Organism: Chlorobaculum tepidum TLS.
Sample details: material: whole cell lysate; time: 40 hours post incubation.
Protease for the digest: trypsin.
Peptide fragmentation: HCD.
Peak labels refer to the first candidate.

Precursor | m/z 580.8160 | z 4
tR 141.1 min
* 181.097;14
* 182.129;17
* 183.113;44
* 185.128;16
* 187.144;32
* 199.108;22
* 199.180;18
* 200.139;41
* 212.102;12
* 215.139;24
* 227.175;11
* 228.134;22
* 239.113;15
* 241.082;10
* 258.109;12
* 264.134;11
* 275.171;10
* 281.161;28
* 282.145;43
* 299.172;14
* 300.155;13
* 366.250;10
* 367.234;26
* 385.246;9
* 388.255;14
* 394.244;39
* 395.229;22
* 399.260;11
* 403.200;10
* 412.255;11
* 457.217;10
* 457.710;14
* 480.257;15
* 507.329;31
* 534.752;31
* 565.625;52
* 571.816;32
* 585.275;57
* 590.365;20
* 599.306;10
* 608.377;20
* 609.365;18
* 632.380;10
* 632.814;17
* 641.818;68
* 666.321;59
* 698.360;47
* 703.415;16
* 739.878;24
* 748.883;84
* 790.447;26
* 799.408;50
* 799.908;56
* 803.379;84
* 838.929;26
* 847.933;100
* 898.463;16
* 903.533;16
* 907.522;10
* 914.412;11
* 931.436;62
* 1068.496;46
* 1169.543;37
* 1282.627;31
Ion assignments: 480.26 (y4) | 666.32 (y6 +GE) | 803.38 (y7 +H) | 931.44 (y8 +Q) | 1068.50 (y9 +H) | 534.75 (y9^2) | 1169.54 (y10 +T) | 585.28 (y10^2) | 1282.63 (y11 +L) | 641.82 (y11^2) | 698.36 (y12^2 +I) | 748.88 (y13^2 +T) | 799.41 (y14^2 +T) | 847.93 (y15^2 +P) | 565.63 (y15^3) | 898.46 (y16^2 +T) | 599.31 (y16^3) | 228.13 (b2 +QV) | 299.17 (b3 +A) | 412.26 (b4 +I) | 914.41 (y8-NH3) | 457.22 (y8-H2O^2) | 457.71 (y8-NH3^2) | 632.81 (y11-H2O^2) | 739.88 (y13-H2O^2) | 838.93 (y15-H2O^2) | 281.16 (b3-H2O) | 282.15 (b3-NH3) | 394.24 (b4-H2O) | 395.23 (b4-NH3) | 507.33 (b5-H2O) | 608.38 (b6-H2O) | 609.37 (b6-NH3) | 907.52 (b9-H2O) | 200.14 (a2) | 181.10 (int. TP-H2O) | 185.13 (int. AI) | 187.14 (int. LT-CO) | 199.11 (int. TP) | 199.18 (int. IL-CO) | 215.14 (int. LT) | 227.18 (int. IL) | 239.11 (int. TH) | 300.16 (int. TPT) | 399.26 (int. AILT) | 799.91 (y14^2 M+1)
Suggested sequence: QVAILTPTTILTHQHGESFAR
Match confidence: 0.99
Lower-ranked matches: nothing close
Formula: C103H166N30O31; Calculated monoisotopic mass: 2319.2335 Da; Mass error: +0.6 ppm; Explained intensity: 83%; Protein: Transcription-repair-coupling factor (mfd, Q8KEN4); Neutral mass: 2319.235 Da